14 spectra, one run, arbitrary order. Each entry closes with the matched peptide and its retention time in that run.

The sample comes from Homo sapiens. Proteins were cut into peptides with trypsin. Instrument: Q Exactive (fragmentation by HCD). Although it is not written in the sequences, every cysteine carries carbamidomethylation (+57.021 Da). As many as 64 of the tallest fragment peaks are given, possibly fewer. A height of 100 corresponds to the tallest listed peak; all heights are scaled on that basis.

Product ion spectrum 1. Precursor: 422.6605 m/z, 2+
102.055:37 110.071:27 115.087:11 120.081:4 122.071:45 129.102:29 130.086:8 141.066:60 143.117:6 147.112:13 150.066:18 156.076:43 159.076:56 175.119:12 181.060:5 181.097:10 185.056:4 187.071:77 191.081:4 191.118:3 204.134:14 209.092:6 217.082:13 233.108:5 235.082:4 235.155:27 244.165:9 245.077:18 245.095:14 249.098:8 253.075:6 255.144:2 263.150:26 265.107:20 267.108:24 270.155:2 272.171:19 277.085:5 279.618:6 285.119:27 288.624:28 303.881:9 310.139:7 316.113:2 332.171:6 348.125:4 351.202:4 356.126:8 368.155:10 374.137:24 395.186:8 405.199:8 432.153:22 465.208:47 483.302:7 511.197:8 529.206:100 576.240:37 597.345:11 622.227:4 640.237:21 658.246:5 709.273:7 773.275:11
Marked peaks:
| m/z | ion |
|---|---|
| 529.206 | y4 |
| 187.071 | b2 |
| 159.076 | a2 |
| 465.208 | y4-CH4SO |
| 156.076 | y1 |
| 102.055 | E immonium |
| 285.119 | y2 |
| 110.071 | H immonium |
| 267.108 | y2-H2O |
| 374.137 | int. EPM(+15.99) |
| 432.153 | y3 |
| 640.237 | y5-H2O |
| 265.107 | y4++ |
| 773.275 | y6 |
| 368.155 | y3-CH4SO |
| 511.197 | y4-H2O |
| 356.126 | int. EPM(+15.99)-H2O |
| 709.273 | y6-CH4SO |
| 658.246 | y5 |
| 233.108 | y4-CH4SO++ |
| 316.113 | b3 |
Leading candidate: ADEPM(+15.99)EH
Probability: 0.99
RT (min): 2.1

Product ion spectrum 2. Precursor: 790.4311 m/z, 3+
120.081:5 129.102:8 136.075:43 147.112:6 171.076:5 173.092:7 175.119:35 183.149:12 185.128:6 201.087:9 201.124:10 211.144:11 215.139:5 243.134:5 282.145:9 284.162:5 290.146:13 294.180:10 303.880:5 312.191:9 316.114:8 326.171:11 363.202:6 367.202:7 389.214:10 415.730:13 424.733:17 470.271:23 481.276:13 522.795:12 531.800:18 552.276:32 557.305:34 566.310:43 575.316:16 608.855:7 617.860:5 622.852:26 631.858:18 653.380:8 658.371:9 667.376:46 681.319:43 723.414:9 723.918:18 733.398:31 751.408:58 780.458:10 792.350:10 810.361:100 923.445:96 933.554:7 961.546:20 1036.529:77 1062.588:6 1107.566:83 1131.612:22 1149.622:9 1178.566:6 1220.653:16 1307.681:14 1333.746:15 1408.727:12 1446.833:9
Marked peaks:
| m/z | ion |
|---|---|
| 810.361 | y6 |
| 923.445 | y7 |
| 1107.566 | y9 |
| 1036.529 | y8 |
| 751.408 | b7 |
| 667.376 | b13++ |
| 681.319 | y5 |
| 136.075 | Y immonium |
| 566.310 | b11-H2O++ |
| 175.119 | y1 |
| 552.276 | y4 |
| 733.398 | b7-H2O |
| 622.852 | b12-H2O++ |
| 470.271 | b4 |
| 1131.612 | b11-H2O |
| 961.546 | b9 |
| 723.918 | b14++ |
| 631.858 | b12++ |
| 531.800 | b10++ |
| 424.733 | b8++ |
| 575.316 | b11++ |
| 1220.653 | y10 |
| 1333.746 | b13 |
| 1307.681 | y11 |
| 290.146 | y2 |
| 415.730 | b8-H2O++ |
| 481.276 | b9++ |
| 522.795 | b10-H2O++ |
| 183.149 | int. PL-CO |
| 1408.727 | y12 |
| 211.144 | int. PL |
| 294.180 | int. PLT-H2O |
| 389.214 | y3 |
| 780.458 | b15++ |
| 201.124 | int. SL |
| 792.350 | y6-H2O |
| 312.191 | int. PLT |
| 1149.622 | b11 |
| 658.371 | b13-H2O++ |
| 282.145 | int. PPS |
| 1446.833 | b14 |
| 723.414 | a7 |
| 201.087 | int. EA |
| 933.554 | a9 |
| 367.202 | b7-H2O++ |
| 173.092 | int. EA-CO |
| 1062.588 | b10 |
| 185.128 | int. LA |
| 215.139 | int. LT |
| 243.134 | int. LE |
| 284.162 | b5++ |
Leading candidate: LREAPPSPLTSLALLEEYVDR
Probability: 0.99
RT (min): 57.7

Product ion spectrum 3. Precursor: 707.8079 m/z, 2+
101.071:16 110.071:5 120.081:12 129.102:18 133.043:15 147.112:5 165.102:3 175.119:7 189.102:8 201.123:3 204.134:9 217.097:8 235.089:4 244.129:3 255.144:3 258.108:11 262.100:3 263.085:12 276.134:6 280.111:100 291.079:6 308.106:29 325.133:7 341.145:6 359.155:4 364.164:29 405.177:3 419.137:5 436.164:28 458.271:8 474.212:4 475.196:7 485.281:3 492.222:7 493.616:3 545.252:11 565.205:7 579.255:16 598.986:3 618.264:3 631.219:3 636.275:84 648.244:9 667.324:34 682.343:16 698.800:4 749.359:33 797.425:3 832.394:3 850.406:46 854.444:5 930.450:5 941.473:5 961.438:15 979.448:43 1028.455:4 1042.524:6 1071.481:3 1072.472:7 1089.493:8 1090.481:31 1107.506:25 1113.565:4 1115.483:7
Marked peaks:
| m/z | ion |
|---|---|
| 280.111 | a2 |
| 636.275 | y6 |
| 850.406 | y8 |
| 979.448 | y9 |
| 749.359 | y7 |
| 1090.481 | y10-NH3 |
| 308.106 | b2 |
| 364.164 | y3 |
| 436.164 | b3 |
| 1107.506 | y10 |
| 129.102 | y1-H2O |
| 101.071 | Q immonium |
| 579.255 | y5 |
| 133.043 | a1 |
| 961.438 | y9-H2O |
| 120.081 | F immonium |
| 258.108 | int. QE |
| 545.252 | y10-H2O++ |
| 648.244 | b5-H2O |
| 204.134 | y2 |
| 1089.493 | y10-H2O |
| 475.196 | y4-NH3 |
| 492.222 | y4 |
| 565.205 | b4 |
| 341.145 | int. QET-H2O |
| 276.134 | int. FQ |
| 147.112 | y1 |
| 419.137 | b3-NH3 |
| 359.155 | int. QET |
| 474.212 | y4-H2O |
| 698.800 | precursor-H2O++ |
| 618.264 | y6-H2O |
| 832.394 | y8-H2O |
| 405.177 | int. FQE |
Leading candidate: CFQETIGSQCGK
Probability: 0.99
RT (min): 22.1

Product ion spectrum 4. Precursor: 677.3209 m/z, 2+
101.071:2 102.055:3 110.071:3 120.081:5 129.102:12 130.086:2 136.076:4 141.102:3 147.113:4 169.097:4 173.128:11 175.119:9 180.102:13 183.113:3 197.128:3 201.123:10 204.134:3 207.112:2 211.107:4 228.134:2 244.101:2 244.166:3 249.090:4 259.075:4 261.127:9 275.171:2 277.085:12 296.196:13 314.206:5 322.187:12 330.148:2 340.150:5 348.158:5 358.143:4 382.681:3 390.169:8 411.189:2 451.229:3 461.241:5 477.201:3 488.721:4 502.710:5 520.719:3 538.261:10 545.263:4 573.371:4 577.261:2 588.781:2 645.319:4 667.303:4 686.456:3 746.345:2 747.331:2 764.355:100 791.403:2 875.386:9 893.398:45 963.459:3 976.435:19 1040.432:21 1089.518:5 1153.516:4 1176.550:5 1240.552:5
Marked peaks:
| m/z | ion |
|---|---|
| 764.355 | y6 |
| 893.398 | y7 |
| 1040.432 | y8 |
| 976.435 | y8-CH4SO |
| 296.196 | b3-H2O |
| 322.187 | y2 |
| 277.085 | int. M(+15.99)E |
| 173.128 | a2 |
| 201.123 | b2 |
| 538.261 | y4 |
| 261.127 | int. LM(+15.99) |
| 875.386 | y7-H2O |
| 175.119 | y1 |
| 390.169 | int. LM(+15.99)E |
| 461.241 | b4 |
| 1089.518 | y9-CH4SO |
| 348.158 | int. SLM(+15.99) |
| 314.206 | b3 |
| 1240.552 | y10 |
| 120.081 | F immonium |
| 1176.550 | y10-CH4SO |
| 645.319 | precursor-CH4SO++ |
| 667.303 | y5 |
| 249.090 | int. M(+15.99)E-CO |
| 259.075 | int. M(+15.99)E-H2O |
| 545.263 | y9-CH4SO++ |
| 488.721 | y8-CH4SO++ |
| 1153.516 | y9 |
| 382.681 | y6++ |
| 183.113 | b2-H2O |
| 520.719 | y8++ |
| 477.201 | int. SLM(+15.99)E |
| 102.055 | E immonium |
| 451.229 | y3 |
| 330.148 | int. SLM(+15.99)-H2O |
| 577.261 | y9++ |
| 747.331 | y6-NH3 |
| 746.345 | y6-H2O |
Leading candidate: LSLM(+15.99)EPESEFR
Probability: 0.99
RT (min): 39.7

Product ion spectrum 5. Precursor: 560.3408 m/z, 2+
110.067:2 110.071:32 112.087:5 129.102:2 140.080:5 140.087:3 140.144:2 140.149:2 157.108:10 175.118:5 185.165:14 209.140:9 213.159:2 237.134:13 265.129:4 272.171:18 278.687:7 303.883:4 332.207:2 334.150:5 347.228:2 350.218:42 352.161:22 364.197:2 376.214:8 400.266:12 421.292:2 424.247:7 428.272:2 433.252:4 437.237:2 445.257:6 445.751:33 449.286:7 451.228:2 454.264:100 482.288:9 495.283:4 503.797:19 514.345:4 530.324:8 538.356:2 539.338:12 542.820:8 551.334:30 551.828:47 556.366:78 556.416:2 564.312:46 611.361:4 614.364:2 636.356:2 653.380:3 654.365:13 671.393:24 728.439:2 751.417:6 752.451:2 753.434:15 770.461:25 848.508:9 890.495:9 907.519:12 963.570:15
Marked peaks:
| m/z | ion |
|---|---|
| 454.264 | y7++ |
| 556.366 | y4 |
| 551.828 | precursor-NH3++ |
| 564.312 | b5 |
| 350.218 | b3 |
| 445.751 | y7-NH3++ |
| 110.071 | H immonium |
| 551.334 | precursor-H2O++ |
| 770.461 | y6 |
| 671.393 | y5 |
| 352.161 | int. HVD |
| 503.797 | y8++ |
| 272.171 | y2 |
| 753.434 | y6-NH3 |
| 185.165 | a2 |
| 237.134 | int. VH |
| 654.365 | y5-NH3 |
| 907.519 | y7 |
| 539.338 | y4-NH3 |
| 157.108 | y1-H2O |
| 890.495 | y7-NH3 |
| 209.140 | int. VH-CO |
| 848.508 | b7 |
| 449.286 | b4 |
| 278.687 | y4++ |
| 445.257 | y7-H2O++ |
| 175.118 | y1 |
| 112.087 | R-NH3 immonium |
| 495.283 | y8-NH3++ |
| 653.380 | y5-H2O |
| 428.272 | y3 |
| 332.207 | b3-H2O |
| 752.451 | y6-H2O |
| 213.159 | b2 |
| 538.356 | y4-H2O |
| 451.228 | int. VHVD |
| 421.292 | a4 |
Leading candidate: LVHVDKRPR
Probability: 0.99
RT (min): 7.1

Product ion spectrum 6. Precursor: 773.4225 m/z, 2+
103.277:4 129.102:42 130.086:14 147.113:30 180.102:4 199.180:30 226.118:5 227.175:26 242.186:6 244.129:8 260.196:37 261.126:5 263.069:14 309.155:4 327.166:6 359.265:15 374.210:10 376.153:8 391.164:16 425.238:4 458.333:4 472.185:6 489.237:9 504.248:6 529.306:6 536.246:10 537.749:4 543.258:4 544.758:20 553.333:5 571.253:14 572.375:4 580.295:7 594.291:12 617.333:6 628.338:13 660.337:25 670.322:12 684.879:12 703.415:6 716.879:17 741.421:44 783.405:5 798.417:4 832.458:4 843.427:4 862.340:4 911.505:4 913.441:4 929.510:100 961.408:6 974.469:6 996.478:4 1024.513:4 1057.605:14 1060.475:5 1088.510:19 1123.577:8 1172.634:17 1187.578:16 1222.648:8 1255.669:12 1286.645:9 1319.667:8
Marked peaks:
| m/z | ion |
|---|---|
| 929.510 | y8 |
| 741.421 | precursor-CH4SO++ |
| 129.102 | y1-H2O |
| 260.196 | y2 |
| 199.180 | a2 |
| 147.113 | y1 |
| 227.175 | b2 |
| 660.337 | y11++ |
| 544.758 | b9++ |
| 1088.510 | b9 |
| 1172.634 | y10 |
| 716.879 | y12++ |
| 1187.578 | b10 |
| 391.164 | int. M(+15.99)DK |
| 359.265 | y3 |
| 571.253 | int. PEMNV |
| 130.086 | y1-NH3 |
| 263.069 | int. M(+15.99)D |
| 1057.605 | y9 |
| 628.338 | y11-CH4SO++ |
| 594.291 | b10++ |
| 684.879 | y12-CH4SO++ |
| 670.322 | int. PEMNVV |
| 1255.669 | y11-CH4SO |
| 536.246 | b9-NH3++ |
| 374.210 | b3 |
| 1286.645 | b11 |
| 489.237 | b4 |
| 376.153 | int. LM(+15.99)D |
| 244.129 | int. DK |
| 1319.667 | y11 |
| 1222.648 | b11-CH4SO |
| 1123.577 | b10-CH4SO |
| 529.306 | y9++ |
| 703.415 | y6 |
| 974.469 | b8 |
| 504.248 | int. LM(+15.99)DK |
| 617.333 | b5 |
| 242.186 | y2-H2O |
| 472.185 | int. PEMN |
| 553.333 | b5-CH4SO |
| 261.126 | int. LM(+15.99) |
| 458.333 | y4 |
| 843.427 | b7 |
| 911.505 | y8-H2O |
| 1024.513 | b9-CH4SO |
| 425.238 | b4-CH4SO |
| 572.375 | y5 |
| 832.458 | y7 |
Leading candidate: ILM(+15.99)DKPEMNVVLK
Probability: 0.99
RT (min): 35.5

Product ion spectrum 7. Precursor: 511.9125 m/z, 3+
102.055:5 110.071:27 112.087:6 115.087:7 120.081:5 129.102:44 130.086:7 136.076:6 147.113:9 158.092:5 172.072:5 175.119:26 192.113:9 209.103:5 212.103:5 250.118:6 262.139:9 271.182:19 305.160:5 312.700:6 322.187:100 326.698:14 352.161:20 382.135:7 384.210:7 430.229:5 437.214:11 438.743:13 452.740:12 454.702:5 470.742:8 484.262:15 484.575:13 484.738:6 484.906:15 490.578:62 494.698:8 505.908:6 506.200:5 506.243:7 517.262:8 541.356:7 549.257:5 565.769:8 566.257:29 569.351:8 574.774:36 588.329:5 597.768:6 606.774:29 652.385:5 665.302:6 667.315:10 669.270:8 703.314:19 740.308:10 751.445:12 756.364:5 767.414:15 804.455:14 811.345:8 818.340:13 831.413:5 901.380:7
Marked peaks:
| m/z | ion |
|---|---|
| 322.187 | y2 |
| 490.578 | precursor-CH4SO+++ |
| 566.257 | y4 |
| 606.774 | b10++ |
| 110.071 | H immonium |
| 175.119 | y1 |
| 352.161 | y5++ |
| 703.314 | y5 |
| 767.414 | b7-CH4SO |
| 818.340 | y6 |
| 437.214 | y3 |
| 569.351 | b5 |
| 901.380 | y7-CH4SO |
| 506.243 | precursor-H2O+++ isotope |
| 541.356 | a5 |
| 382.135 | int. DHE |
| 484.738 | b8++ |
| 505.908 | precursor-H2O+++ |
| 597.768 | b10-H2O++ |
| 112.087 | R-NH3 immonium |
| 158.092 | y1-NH3 |
| 549.257 | b9++ |
| 652.385 | b6-CH4SO |
| 102.055 | E immonium |
| 120.081 | F immonium |
| 831.413 | b7 |
| 305.160 | y2-NH3 |
Leading candidate: RKNGLM(+15.99)DHEDFR
Probability: 0.99
RT (min): 10.2

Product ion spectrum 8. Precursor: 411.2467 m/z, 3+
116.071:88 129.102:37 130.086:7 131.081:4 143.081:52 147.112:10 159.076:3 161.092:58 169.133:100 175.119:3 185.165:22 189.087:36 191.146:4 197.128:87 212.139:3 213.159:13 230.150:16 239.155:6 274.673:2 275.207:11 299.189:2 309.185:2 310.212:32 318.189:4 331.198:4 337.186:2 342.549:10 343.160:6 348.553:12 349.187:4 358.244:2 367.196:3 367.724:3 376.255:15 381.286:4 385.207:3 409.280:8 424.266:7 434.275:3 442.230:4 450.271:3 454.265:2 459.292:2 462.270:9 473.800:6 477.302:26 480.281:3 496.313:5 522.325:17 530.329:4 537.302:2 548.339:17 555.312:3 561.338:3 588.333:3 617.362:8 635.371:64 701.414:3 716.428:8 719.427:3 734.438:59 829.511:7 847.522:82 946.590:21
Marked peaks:
| m/z | ion |
|---|---|
| 169.133 | int. PV-CO |
| 197.128 | int. PV |
| 847.522 | y8 |
| 635.371 | y6 |
| 734.438 | y7 |
| 161.092 | a2 |
| 129.102 | y1-H2O |
| 189.087 | b2 |
| 310.212 | int. PVI |
| 477.302 | y4 |
| 185.165 | int. VI-CO |
| 946.590 | y9 |
| 522.325 | y10++ |
| 548.339 | y5 |
| 230.150 | y4-H2O++ |
| 376.255 | y3 |
| 213.159 | int. VI |
| 348.553 | y10+++ |
| 275.207 | y2 |
| 147.112 | y1 |
| 409.280 | int. PVIV |
| 617.362 | y6-H2O |
| 716.428 | y7-H2O |
| 829.511 | y8-H2O |
| 130.086 | y1-NH3 |
| 424.266 | y8++ |
| 239.155 | y4++ |
| 473.800 | y9++ |
| 496.313 | int. PVIVS |
| 318.189 | y6++ |
| 331.198 | int. TTK |
| 530.329 | y5-H2O |
| 131.081 | int. SA-CO |
| 367.724 | y7++ |
| 367.196 | b4-H2O |
| 480.281 | b5-H2O |
| 385.207 | b4 |
| 159.076 | int. SA |
| 274.673 | y5++ |
| 459.292 | y4-H2O |
| 358.244 | y3-H2O |
| 309.185 | y6-H2O++ |
Leading candidate: STPVIVSATTKK
Probability: 0.99
RT (min): 17.0

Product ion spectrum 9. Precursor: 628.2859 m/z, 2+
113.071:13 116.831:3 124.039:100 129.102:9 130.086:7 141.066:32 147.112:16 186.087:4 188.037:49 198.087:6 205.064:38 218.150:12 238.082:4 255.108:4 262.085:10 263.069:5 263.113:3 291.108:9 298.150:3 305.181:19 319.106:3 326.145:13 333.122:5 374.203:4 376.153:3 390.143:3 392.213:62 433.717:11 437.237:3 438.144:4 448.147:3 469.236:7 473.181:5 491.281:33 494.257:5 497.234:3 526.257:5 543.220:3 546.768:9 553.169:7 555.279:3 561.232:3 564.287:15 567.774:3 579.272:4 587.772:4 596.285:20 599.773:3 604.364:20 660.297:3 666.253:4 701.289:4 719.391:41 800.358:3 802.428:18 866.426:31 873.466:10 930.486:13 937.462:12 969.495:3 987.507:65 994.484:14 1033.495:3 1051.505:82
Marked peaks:
| m/z | ion |
|---|---|
| 1051.505 | y11 |
| 987.507 | y11-CH4SO |
| 392.213 | y4 |
| 719.391 | y7 |
| 205.064 | b2 |
| 491.281 | y5 |
| 141.066 | b2-CH4SO |
| 866.426 | y8 |
| 596.285 | precursor-CH4SO++ |
| 604.364 | y6 |
| 305.181 | y3 |
| 802.428 | y8-CH4SO |
| 147.112 | y1 |
| 994.484 | y10 |
| 930.486 | y10-CH4SO |
| 326.145 | b5-CH4SO |
| 937.462 | y9 |
| 218.150 | y2 |
| 433.717 | y8++ |
| 262.085 | b3 |
| 873.466 | y9-CH4SO |
| 129.102 | y1-H2O |
| 130.086 | y1-NH3 |
| 469.236 | y9++ |
| 198.087 | b3-CH4SO |
| 263.069 | int. M(+15.99)D |
| 494.257 | y11-CH4SO++ |
| 526.257 | y11++ |
| 333.122 | int. M(+15.99)GGA |
| 473.181 | b6-CH4SO |
| 701.289 | b8-CH4SO |
| 186.087 | int. GGA |
| 255.108 | b4-CH4SO |
| 374.203 | y4-H2O |
| 319.106 | b4 |
| 567.774 | y12-CH4SO++ |
| 599.773 | y12++ |
| 390.143 | b5 |
| 800.358 | b9-CH4SO |
| 1033.495 | y11-H2O |
| 376.153 | int. M(+15.99)DL |
| 437.237 | y9-CH4SO++ |
Leading candidate: GM(+15.99)GGAM(+15.99)DLVSSAK
Probability: 0.99
RT (min): 19.4

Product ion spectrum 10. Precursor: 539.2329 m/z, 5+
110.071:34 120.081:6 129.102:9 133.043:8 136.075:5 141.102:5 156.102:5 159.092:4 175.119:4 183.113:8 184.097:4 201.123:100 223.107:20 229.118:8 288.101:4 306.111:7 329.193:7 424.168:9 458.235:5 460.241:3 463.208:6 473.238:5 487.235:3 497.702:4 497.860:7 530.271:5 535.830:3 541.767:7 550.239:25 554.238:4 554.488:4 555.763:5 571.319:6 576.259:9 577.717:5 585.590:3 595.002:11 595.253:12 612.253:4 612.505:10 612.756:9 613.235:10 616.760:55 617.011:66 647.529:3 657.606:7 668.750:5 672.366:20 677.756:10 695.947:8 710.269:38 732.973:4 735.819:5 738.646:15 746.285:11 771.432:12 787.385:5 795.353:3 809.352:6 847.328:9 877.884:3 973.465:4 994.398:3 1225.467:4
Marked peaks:
| m/z | ion |
|---|---|
| 201.123 | a2 |
| 710.269 | y5 |
| 110.071 | H immonium |
| 550.239 | y4 |
| 738.646 | y16+++ |
| 746.285 | y11++ |
| 613.235 | y9++ |
| 677.756 | y10++ |
| 847.328 | y6 |
| 424.168 | y6++ |
| 229.118 | b2 |
| 695.947 | y15+++ |
| 133.043 | C(cam) immonium |
| 497.860 | y11+++ |
| 657.606 | y14+++ |
| 120.081 | F immonium |
| 463.208 | y3 |
| 136.075 | Y immonium |
| 577.717 | y8++ |
| 668.750 | y10-H2O++ |
| 175.119 | y1 |
| 159.092 | W immonium |
| 497.702 | y7++ |
| 1225.467 | y9 |
| 535.830 | precursor-NH3^5 |
| 994.398 | y7 |
Leading candidate: DLSYKDRHWHEACFHCSQCR
Probability: 0.99
RT (min): 21.3

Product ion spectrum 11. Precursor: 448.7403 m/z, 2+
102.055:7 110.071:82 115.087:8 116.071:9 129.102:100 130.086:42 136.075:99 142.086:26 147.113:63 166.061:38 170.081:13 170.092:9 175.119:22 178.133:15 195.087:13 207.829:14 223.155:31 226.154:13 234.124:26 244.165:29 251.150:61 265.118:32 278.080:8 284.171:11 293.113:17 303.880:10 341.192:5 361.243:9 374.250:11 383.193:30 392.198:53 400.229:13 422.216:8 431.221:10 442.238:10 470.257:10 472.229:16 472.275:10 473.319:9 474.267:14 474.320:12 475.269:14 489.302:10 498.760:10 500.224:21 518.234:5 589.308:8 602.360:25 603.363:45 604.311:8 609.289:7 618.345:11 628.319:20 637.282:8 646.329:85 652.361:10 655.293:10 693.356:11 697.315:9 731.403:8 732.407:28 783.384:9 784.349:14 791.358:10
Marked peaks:
| m/z | ion |
|---|---|
| 129.102 | y1-H2O |
| 646.329 | y6 |
| 110.071 | H immonium |
| 147.113 | y1 |
| 251.150 | b2 |
| 392.198 | y7++ |
| 130.086 | y1-NH3 |
| 223.155 | a2 |
| 383.193 | y7-H2O++ |
| 628.319 | y6-H2O |
| 284.171 | y2 |
| 442.238 | y4 |
| 783.384 | y7 |
| 589.308 | y5 |
| 341.192 | y3 |
Leading candidate: LHGFTGHK
Probability: 0.99
RT (min): 6.4

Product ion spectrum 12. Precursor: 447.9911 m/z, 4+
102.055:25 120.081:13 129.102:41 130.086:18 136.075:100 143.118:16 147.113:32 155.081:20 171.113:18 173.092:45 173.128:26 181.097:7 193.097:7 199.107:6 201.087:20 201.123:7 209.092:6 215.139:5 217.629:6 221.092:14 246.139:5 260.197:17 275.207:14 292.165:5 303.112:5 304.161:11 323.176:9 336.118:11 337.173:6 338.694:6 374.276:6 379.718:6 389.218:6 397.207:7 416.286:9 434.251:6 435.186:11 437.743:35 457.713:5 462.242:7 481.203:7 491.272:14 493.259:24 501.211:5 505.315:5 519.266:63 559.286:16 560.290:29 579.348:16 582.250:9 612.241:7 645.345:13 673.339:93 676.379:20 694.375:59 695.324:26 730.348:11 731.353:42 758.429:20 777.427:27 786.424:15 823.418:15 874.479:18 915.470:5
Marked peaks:
| m/z | ion |
|---|---|
| 136.075 | Y immonium |
| 673.339 | b7 |
| 519.266 | b5 |
| 129.102 | y1-H2O |
| 437.743 | y8++ |
| 147.113 | y1 |
| 777.427 | y7 |
| 102.055 | E immonium |
| 493.259 | y9-H2O++ |
| 676.379 | y6 |
| 155.081 | int. GP |
| 758.429 | a8 |
| 130.086 | y1-NH3 |
| 874.479 | y8 |
| 171.113 | int. GI |
| 143.118 | int. GI-CO |
| 786.424 | b8 |
| 275.207 | y2 |
| 221.092 | int. YG |
| 491.272 | a5 |
| 645.345 | a7 |
| 462.242 | b4 |
| 181.097 | int. PT-H2O |
| 193.097 | int. YG-CO |
| 397.207 | int. PGIE |
| 199.107 | int. PT |
| 374.276 | y3 |
| 337.173 | b7++ |
| 389.218 | y7++ |
| 434.251 | a4 |
| 338.694 | y6++ |
| 292.165 | y8+++ |
| 915.470 | b9 |
| 505.315 | y4 |
| 501.211 | int. PTGNM |
| 303.112 | int. GNM |
Leading candidate: ARAYGPGIEPTGNMVKK
Probability: 0.99
RT (min): 22.0

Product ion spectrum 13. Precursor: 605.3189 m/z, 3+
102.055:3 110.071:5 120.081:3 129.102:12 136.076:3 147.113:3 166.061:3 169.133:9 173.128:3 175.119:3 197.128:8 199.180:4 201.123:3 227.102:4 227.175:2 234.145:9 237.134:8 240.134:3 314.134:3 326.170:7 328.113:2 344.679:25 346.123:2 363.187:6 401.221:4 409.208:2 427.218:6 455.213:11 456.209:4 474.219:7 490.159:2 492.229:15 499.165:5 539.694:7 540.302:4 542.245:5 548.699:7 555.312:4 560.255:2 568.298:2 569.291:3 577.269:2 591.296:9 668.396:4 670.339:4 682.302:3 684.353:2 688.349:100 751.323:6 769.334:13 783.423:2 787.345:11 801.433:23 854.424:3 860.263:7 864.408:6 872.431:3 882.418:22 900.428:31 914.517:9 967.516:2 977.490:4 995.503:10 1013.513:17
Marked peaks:
| m/z | ion |
|---|---|
| 688.349 | y6 |
| 900.428 | b8 |
| 344.679 | y6++ |
| 801.433 | y7 |
| 882.418 | b8-H2O |
| 1013.513 | b9 |
| 492.229 | y4 |
| 769.334 | b7-H2O |
| 129.102 | y1-H2O |
| 455.213 | int. PVEE |
| 787.345 | b7 |
| 995.503 | b9-H2O |
| 169.133 | int. PV-CO |
| 591.296 | y5 |
| 234.145 | y2 |
| 914.517 | y8 |
| 197.128 | int. PV |
| 474.219 | b4 |
| 326.170 | int. PVE |
| 363.187 | y3 |
| 427.218 | int. PESI |
| 542.245 | int. PVEES |
| 456.209 | b4-H2O |
| 670.339 | y6-H2O |
| 540.302 | int. PESII |
| 199.180 | int. II-CO |
| 227.102 | int. PE |
| 401.221 | y7++ |
| 682.302 | b6-H2O |
| 147.113 | y1 |
| 102.055 | a1 |
| 201.123 | int. SI |
| 173.128 | int. SI-CO |
| 872.431 | a8 |
| 314.134 | int. PES |
| 328.113 | b3-H2O |
| 227.175 | int. II |
| 346.123 | b3 |
| 783.423 | y7-H2O |
Leading candidate: ESEKPESIILPVEESK
Probability: 0.99
RT (min): 38.5

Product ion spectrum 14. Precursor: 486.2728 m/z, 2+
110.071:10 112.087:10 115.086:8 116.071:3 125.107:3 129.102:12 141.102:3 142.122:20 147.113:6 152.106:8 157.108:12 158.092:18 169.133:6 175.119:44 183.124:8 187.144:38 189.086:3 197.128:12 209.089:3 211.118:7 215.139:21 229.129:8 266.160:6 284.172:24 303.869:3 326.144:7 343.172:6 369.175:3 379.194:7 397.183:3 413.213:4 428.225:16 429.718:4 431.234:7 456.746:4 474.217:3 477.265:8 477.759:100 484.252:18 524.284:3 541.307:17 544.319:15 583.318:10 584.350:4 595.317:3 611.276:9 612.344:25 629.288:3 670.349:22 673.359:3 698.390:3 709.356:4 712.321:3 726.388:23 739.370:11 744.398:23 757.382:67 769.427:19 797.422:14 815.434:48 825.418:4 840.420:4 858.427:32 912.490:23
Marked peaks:
| m/z | ion |
|---|---|
| 477.759 | precursor-NH3++ |
| 815.434 | y8 |
| 175.119 | y1 |
| 612.344 | b6 |
| 744.398 | y7 |
| 726.388 | b7 |
| 769.427 | a8 |
| 158.092 | y1-NH3 |
| 541.307 | b5 |
| 428.225 | b4 |
| 544.319 | y5 |
| 797.422 | b8 |
| 157.108 | y1-H2O |
| 112.087 | R-NH3 immonium |
| 477.265 | precursor-H2O++ |
| 229.129 | y2-NH3 |
| 211.118 | b2-NH3 |
| 431.234 | y4 |
| 343.172 | y3-NH3 |
| 584.350 | a6 |
| 709.356 | b7-NH3 |
| 673.359 | y6 |
| 595.317 | b6-NH3 |
| 698.390 | a7 |
| 524.284 | b5-NH3 |
Leading candidate: RAAELANAR
Probability: 0.99
Probable second peptide in the scan: LTSSVAEHK, charge 2, m/z 486.26; its peaks: y1 147.113, b2 215.139, y2 284.172, y3 413.213, y4 484.252, y5 583.318, y6 670.349, y7 757.382, y8 858.427
RT (min): 7.2